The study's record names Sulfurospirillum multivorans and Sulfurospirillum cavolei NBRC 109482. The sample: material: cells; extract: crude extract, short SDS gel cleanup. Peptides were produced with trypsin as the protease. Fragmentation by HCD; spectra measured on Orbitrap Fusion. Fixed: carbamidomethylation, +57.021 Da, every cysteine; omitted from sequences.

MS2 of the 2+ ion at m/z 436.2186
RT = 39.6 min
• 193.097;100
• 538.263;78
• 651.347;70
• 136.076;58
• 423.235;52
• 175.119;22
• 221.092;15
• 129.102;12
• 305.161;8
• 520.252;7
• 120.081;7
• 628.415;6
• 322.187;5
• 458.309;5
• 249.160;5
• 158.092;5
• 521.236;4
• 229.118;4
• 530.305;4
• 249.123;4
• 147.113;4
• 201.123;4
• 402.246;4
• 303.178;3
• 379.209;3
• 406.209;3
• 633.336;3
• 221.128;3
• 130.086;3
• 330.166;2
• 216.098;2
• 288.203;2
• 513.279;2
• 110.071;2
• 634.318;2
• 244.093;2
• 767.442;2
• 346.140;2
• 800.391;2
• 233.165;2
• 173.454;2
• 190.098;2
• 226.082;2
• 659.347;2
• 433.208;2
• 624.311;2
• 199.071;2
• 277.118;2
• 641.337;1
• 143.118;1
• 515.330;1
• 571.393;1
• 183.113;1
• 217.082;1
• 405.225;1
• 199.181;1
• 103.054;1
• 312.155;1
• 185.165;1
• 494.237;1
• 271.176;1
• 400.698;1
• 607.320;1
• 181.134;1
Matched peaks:
immonium F 120.081
immonium Y 136.076
y1-NH3+ 158.092
y1+ 175.119
a2+ 193.097
internal DT-H2O 199.071
internal ID-CO 201.123
internal DT 217.082
b2+ 221.092
internal TF-CO 221.128
internal ID 229.118
internal TF 249.123
y2-NH3+ 305.161
internal IDT-H2O 312.155
y2+ 322.187
internal IDT 330.166
y3-H2O+ 405.225
y3-NH3+ 406.209
y3+ 423.235
y4-H2O+ 520.252
y4-NH3+ 521.236
y4+ 538.263
y5-H2O+ 633.336
y5-NH3+ 634.318
y5+ 651.347
Peptide candidates:
1. GYIDTFR 0.99
Monoisotopic mass: 870.4236 Da; Share of listed intensity explained: 83%; Bonds covered: 5 of 6; Order taken from the database: G1-Y2